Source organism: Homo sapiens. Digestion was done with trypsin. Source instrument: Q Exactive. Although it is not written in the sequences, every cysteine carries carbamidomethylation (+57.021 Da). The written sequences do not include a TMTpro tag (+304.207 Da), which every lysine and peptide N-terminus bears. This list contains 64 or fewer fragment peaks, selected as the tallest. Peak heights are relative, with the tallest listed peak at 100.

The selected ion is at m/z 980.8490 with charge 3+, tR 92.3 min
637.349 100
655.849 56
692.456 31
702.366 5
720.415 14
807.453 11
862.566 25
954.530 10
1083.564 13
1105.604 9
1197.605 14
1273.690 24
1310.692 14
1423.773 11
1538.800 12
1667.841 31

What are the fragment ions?
692.456 = y3 +IQK | 862.566 = y5 +GL | 1105.604 = y6 +Y[+79.9663] | 1273.690 = y8 +PA | 637.349 = y8 2+ | 720.415 = b4 | 807.453 = b5 +S | 954.530 = b6 +F | 1083.564 = b7 +E | 1197.605 = b8 +N | 1310.692 = b9 +L | 1423.773 = b10 +L | 1538.800 = b11 +D | 1667.841 = b12 +E

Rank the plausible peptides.
SLSQSFENLLDEPAY[+79.9663]GLIQK
Confidence: 0.99